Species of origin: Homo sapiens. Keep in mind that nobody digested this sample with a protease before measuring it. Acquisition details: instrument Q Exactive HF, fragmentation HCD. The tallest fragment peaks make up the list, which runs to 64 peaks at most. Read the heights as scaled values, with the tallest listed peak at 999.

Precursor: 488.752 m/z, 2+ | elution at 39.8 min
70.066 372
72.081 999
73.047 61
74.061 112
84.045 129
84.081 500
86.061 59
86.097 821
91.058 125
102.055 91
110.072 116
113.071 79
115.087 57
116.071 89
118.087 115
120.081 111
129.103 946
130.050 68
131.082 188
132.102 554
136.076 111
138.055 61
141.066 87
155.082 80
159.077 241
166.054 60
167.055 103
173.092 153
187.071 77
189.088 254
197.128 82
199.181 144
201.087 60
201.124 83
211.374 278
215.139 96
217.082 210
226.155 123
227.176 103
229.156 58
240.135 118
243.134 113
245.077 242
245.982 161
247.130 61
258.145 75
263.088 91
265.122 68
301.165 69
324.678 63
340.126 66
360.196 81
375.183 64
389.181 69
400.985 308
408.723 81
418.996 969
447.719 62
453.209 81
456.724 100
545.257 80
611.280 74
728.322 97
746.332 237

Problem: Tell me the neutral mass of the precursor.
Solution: Take the m/z, subtract 1.00728, multiply what remains by 2, and you get 975.489 Da.

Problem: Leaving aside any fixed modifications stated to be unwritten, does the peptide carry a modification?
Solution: The answer is no.

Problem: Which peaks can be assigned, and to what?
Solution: imm V at 72.081 | imm E-18 at 84.045 | imm K-17 at 84.081 | imm L/I at 86.097 | imm E at 102.055 | y1 at 132.102 | a2 at 189.088 | b2 at 217.082 | b5 at 545.257 | b7-18 at 728.322 | b7 at 746.332

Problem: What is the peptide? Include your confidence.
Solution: {"SEEKASNVL": 0.90}

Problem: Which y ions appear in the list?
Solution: y1.

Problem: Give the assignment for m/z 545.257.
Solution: Identity of m/z 545.257: b5 - the first 5 residues (SEEKA), charge 1+.

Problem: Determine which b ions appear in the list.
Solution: b2, b5 and b7.

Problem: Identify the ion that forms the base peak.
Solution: What appears at m/z 72.081 is imm V, namely the immonium ion of valine.